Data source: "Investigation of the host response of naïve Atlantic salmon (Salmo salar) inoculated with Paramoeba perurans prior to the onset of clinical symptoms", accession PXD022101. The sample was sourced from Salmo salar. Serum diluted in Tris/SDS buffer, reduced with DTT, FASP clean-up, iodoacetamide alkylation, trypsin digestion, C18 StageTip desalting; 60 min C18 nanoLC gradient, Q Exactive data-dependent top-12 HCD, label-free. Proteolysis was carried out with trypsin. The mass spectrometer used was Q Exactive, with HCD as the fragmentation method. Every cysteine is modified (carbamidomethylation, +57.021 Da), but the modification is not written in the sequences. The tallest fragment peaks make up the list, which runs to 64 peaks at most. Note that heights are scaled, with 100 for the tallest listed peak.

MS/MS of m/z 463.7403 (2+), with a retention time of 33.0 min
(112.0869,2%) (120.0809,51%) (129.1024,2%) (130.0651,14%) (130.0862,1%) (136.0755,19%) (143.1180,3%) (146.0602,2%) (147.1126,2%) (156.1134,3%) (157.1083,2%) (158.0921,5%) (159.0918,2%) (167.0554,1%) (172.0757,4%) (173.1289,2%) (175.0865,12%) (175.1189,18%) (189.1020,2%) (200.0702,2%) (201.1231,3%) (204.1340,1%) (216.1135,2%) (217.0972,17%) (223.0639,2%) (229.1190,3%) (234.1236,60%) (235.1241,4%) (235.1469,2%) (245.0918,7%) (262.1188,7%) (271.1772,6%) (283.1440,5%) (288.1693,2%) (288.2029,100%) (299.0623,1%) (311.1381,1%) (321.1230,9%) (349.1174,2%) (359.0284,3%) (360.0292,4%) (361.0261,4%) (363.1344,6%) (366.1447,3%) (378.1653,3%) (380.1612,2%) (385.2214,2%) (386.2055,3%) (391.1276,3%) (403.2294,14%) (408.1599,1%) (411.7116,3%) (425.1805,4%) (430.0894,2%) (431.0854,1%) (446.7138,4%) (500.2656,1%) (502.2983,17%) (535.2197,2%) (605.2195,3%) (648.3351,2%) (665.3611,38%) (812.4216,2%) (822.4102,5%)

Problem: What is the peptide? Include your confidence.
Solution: NFYVDLR
How sure: 99%

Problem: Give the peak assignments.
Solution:
112.09 imm(R-NH3)
120.08 imm(F)
136.08 imm(Y)
157.11 y1-H2O
158.09 y1-NH3
175.12 y1
201.12 DL-CO internal
229.12 DL internal
234.12 a2
245.09 b2-NH3
262.12 b2
271.18 y2-NH3
283.14 FY-CO internal
288.20 y2
311.14 FY internal
378.17 YVD internal
385.22 y3-H2O
386.21 y3-NH3
403.23 y3
408.16 b3-NH3
425.18 b3
502.30 y4
648.34 y5-NH3
665.36 y5

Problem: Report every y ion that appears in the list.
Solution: y1, y2, y3, y4 and y5.